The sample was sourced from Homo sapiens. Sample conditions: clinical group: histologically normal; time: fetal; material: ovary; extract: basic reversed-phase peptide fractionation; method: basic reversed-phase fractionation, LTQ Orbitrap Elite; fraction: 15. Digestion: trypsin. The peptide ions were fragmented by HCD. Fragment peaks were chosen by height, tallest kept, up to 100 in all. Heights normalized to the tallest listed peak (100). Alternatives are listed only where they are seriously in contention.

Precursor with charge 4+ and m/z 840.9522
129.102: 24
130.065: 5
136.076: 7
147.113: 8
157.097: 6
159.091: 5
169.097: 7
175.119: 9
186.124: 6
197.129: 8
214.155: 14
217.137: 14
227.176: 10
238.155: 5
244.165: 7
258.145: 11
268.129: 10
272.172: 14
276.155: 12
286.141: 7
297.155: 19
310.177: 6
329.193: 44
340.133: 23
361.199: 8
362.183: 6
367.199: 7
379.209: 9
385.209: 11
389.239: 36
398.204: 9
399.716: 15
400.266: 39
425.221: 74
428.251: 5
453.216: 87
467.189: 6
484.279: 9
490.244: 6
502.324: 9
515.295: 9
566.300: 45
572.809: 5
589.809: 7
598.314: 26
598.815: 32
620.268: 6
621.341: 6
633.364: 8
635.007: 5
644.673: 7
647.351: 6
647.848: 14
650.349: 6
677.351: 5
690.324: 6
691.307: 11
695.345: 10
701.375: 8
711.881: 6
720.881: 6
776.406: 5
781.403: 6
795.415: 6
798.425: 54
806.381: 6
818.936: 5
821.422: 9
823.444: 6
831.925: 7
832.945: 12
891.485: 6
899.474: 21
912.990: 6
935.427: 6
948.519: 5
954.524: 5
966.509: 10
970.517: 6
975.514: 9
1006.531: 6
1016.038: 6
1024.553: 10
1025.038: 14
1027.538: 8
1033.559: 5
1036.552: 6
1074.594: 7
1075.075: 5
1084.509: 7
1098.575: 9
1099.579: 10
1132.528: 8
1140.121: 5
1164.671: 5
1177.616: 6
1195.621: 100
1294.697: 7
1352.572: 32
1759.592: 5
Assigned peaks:
  175.119 y1
  272.172 y2
  400.266 y3
  515.295 y4
  701.375 y5
  798.425 y6
  399.716 y6^2+
  899.474 y7
  1027.538 y8
  1098.575 y9
  1195.621 y10
  598.314 y10^2+
  1294.697 y11
  647.848 y11^2+
  379.209 b3
  821.422 b7
  1036.552 b9
  1033.559 b18^2+
  781.403 y6-NH3
  1177.616 y10-H2O
  589.809 y10-NH3^2+
  361.199 b3-H2O
  362.183 b3-NH3
  490.244 b4-H2O
  620.268 b5-NH3
  690.324 b6-H2O
  691.307 b6-NH3
  711.881 b12-NH3^2+
  832.945 b14-NH3^2+
  975.514 b17-NH3^2+
  1024.553 b18-H2O^2+
  1025.038 b18-NH3^2+
  214.155 a2
  268.129 PST-H2O internal
  286.141 PST internal
  297.155 PAQ internal
  385.209 PSTV internal
  398.204 PAQT internal
  467.189 HEEA internal
  484.279 PSTVV internal
  159.091 imm(W)
  598.815 y10^2+ isotope
  1099.579 y9 isotope
Hits:
1. QIHEEALSKFQKIEPSTVVPAQTPWDKPR via the M+1 peak (90%)
Modifications: none
Share of listed intensity explained: 46%
Protein match: Presequence protease, mitochondrial (PITRM1, Q5JRX3)
Protein positions: 279-307
Species: Homo sapiens
Neutral mass: 3359.780 Da (M+1 peak)